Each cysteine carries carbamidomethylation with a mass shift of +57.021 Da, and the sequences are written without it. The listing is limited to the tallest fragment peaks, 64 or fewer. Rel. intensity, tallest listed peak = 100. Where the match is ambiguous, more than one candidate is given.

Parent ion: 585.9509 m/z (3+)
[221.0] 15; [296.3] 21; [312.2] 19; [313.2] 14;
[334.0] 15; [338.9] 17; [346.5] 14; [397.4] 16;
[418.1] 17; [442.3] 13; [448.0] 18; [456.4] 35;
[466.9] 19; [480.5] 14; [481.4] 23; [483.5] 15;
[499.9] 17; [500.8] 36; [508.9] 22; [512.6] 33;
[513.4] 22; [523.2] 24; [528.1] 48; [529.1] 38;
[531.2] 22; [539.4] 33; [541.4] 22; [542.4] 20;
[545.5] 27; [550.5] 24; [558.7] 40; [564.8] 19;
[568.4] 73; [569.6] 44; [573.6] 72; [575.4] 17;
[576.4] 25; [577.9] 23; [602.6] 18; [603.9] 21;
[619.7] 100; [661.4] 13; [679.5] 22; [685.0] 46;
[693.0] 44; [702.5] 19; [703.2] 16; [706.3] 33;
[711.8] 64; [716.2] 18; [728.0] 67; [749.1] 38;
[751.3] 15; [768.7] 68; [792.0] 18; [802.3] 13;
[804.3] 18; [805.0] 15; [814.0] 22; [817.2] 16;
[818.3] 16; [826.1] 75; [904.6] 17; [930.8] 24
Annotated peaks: [(702.5, "y6+"), (930.8, "y8+"), (539.4, "y9++"), (603.9, "y10++"), (711.8, "y12++"), (768.7, "y13++"), (550.5, "b5+"), (679.5, "b6+"), (528.1, "b9++"), (749.1, "b13++"), (661.4, "y11++ or b6-H2O+")]
Sequence: GYITDEM(+15.99)LDDDVILK - almost certain, 99%
Modified residues: oxidation on M7 | Precursor error: +1.4 ppm | Explained intensity: 21% | Backbone bonds with an ion: 7 of 14 | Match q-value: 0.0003 | Precursor neutral mass: 1754.831 Da | Residues the ladder does not order: G1-Y2, T4-D5, L8-D9, D10-I13, L14-K15

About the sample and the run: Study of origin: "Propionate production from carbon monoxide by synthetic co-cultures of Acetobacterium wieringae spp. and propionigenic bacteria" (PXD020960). The study's record names Acetobacterium wieringae and Anaerotignum neopropionicum DSM 3847. Recorded for this sample: strain: Acetobacterium wieringae strain JM + Anaerotignum neopropionicum DSM 3847; material: cell pellet; treatment: carbon monoxide with 20 mM acetate; medium: basal medium with 1 mM formate, 0.1 g/L yeast extract, 20 mM acetate, CO/N2/CO2 (50:30:20) headspace; time: day 4; extract: SDS lysate, in-gel trypsin digest; fraction: gel slice 1. The digesting enzyme was trypsin. Acquisition details: instrument LTQ Orbitrap, fragmentation CID. Expect fragment mass errors of up to 0.5 m/z.